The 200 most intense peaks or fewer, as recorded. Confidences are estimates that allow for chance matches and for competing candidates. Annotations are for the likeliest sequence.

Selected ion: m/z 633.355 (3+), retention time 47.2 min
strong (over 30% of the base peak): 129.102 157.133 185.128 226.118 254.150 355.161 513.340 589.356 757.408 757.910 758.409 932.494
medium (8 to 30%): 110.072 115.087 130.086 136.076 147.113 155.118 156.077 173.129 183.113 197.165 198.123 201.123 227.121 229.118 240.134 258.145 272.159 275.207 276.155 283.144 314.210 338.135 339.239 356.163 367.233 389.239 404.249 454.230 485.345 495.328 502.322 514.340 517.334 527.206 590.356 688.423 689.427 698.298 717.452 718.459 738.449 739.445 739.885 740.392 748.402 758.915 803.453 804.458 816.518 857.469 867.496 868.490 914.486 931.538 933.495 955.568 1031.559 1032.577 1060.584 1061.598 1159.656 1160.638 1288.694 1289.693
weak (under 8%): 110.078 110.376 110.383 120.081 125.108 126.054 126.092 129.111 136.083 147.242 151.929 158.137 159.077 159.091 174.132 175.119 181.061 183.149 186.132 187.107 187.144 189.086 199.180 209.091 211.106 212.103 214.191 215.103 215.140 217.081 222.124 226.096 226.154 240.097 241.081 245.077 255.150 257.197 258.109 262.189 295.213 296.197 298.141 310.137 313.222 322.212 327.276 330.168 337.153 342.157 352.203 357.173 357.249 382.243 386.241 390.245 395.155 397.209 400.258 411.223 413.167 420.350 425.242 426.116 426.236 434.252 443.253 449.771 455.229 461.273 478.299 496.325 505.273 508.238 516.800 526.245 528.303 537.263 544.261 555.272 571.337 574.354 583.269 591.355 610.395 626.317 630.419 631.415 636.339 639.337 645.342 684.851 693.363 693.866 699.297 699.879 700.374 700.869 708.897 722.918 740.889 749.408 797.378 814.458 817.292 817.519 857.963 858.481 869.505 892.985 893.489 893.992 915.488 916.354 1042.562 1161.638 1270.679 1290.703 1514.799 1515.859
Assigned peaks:
mz,ion
129.102,y(1)-H2O
130.086,y(1)-NH3
147.113,y(1)
214.191,a(2)
254.150,int. IAS-H2O
255.150,int. IAS-H2O M+1
258.145,y(2)-H2O
272.159,int. IAS
276.155,y(2)
295.213,b(3)-H2O
296.197,b(3)-NH3
313.222,b(3)
314.210,int. SLL
337.153,int. PQE-H2O
355.161,int. PQE
356.163,int. PQE M+1
382.243,b(4)-H2O
389.239,y(3)
390.245,y(3) M+1
400.258,b(4)
425.242,b(8)-H2O 2+
426.236,int. SLPQ
434.252,b(8) 2+
454.230,int. PQEV
455.229,int. PQEV M+1
485.345,a(5)
495.328,b(5)-H2O
502.322,y(4)
513.340,b(5)
514.340,b(5) M+1
571.337,y(5)-H2O
583.269,int. PQEVQ[Deamidated]
589.356,y(5)
590.356,y(5) M+1
591.355,y(5) M+2
610.395,b(6)
684.851,y(12)-NH3 2+
688.423,y(6)
689.427,y(6) M+1
693.363,y(12) 2+
693.866,y(12) 2+ M+1
698.298,int. PQEVQ[Deamidated]D
699.297,int. PQEVQ[Deamidated]D M+1
738.449,b(7)
803.453,y(7)
804.458,y(7) M+1
867.496,b(8)
914.486,y(8)-H2O
915.488,y(8)-H2O M+1
932.494,y(8)
933.495,y(8) M+1
1031.559,y(9)
Call: KIASLPQEVQ[Deamidated]DVSLLEK, probability 99%
Modified residues: deamidation on Q10 | Chemical formula: C84H144N20O29 | Theoretical neutral mass: 1897.0408 Da

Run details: Sample origin: Homo sapiens. Dissociation method: HCD.